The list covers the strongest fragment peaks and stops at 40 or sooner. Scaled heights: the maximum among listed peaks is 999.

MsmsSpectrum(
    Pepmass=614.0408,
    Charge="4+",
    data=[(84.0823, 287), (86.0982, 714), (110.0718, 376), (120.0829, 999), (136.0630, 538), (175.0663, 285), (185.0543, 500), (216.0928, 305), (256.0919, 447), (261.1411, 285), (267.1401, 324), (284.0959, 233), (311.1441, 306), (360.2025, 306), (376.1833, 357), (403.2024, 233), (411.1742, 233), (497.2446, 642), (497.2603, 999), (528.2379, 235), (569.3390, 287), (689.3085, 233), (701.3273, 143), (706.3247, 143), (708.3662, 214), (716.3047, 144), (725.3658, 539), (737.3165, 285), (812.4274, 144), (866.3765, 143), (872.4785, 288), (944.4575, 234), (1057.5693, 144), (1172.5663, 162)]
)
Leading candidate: DSATSQFFINVADNAFLDHGQR (uncertain, 60%) / anything else (uncertain, 40%)
Precursor neutral mass: 2452.134 Da
Identified fragments:
86.0982 → L/I immonium
110.0718 → H immonium
120.0829 → F immonium
185.0543 → b2-H2O
256.0919 → b3-H2O
360.2025 → y3
497.2603 → y4
725.3658 → y6
737.3165 → b7
866.3765 → b8-H2O
1172.5663 → y10

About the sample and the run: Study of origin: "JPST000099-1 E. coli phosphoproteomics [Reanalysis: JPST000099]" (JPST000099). The sample is from Escherichia coli. The sample: extract: phosphopeptide enrichment. The peptides come from proteins digested with trypsin. Analysis was carried out on TripleTOF 5600.